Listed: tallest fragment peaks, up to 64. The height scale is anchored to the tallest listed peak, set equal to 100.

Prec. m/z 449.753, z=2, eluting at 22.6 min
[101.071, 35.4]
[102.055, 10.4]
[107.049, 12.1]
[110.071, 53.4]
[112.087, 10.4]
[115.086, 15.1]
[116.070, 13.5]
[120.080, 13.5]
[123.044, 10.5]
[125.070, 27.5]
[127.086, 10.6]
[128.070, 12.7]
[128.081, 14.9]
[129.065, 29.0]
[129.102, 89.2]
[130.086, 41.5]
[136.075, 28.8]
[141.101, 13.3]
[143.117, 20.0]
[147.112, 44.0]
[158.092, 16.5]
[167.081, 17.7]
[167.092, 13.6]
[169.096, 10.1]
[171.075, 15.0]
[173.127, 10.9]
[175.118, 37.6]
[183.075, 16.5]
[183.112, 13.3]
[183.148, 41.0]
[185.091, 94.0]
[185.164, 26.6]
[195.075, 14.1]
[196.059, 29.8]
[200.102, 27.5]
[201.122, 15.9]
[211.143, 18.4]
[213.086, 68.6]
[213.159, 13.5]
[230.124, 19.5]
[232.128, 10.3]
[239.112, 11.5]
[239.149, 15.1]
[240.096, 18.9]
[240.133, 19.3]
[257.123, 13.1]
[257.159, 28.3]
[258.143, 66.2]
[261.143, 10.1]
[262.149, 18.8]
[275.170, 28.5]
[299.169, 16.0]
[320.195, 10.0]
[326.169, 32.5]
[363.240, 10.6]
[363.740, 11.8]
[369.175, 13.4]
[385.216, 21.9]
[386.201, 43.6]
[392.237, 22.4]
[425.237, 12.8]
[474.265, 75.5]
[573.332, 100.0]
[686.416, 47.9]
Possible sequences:
* DPIVAQQK [99%]
Modified residues: none; Monoisotopic mass: 897.4920 Da; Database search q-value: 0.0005; From protein: U5 small nuclear ribonucleoprotein 200 kDa helicase (Bma-snrp-200, A0A0H5S2Y0); Protein's organism: Brugia malayi; Order taken from the database: A5-Q6
Peak assignments:
147.11,y1
275.17,y2
474.27,y4
573.33,y5
686.42,y6
392.24,y7²⁺
213.09,b2
326.17,b3
425.24,b4
129.10,y1-H2O
130.09,y1-NH3
257.16,y2-H2O
258.14,y2-NH3
385.22,y3-H2O
386.20,y3-NH3
195.08,b2-H2O
185.09,a2
183.15,internal PI-CO
185.16,internal IV-CO
200.10,internal AQ
211.14,internal PI
213.16,internal IV
257.12,internal QQ
299.17,internal VAQ
101.07,imm Q

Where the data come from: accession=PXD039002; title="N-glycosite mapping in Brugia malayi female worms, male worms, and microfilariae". The origin of the sample is Brugia malayi. Recorded for this sample: material: microfilariae; time: microfilariae; treatment: PNGase F deglycosylation in 18O water; extract: total tryptic peptides (no enrichment). The sample was digested using trypsin. Measured on Q Exactive (HCD).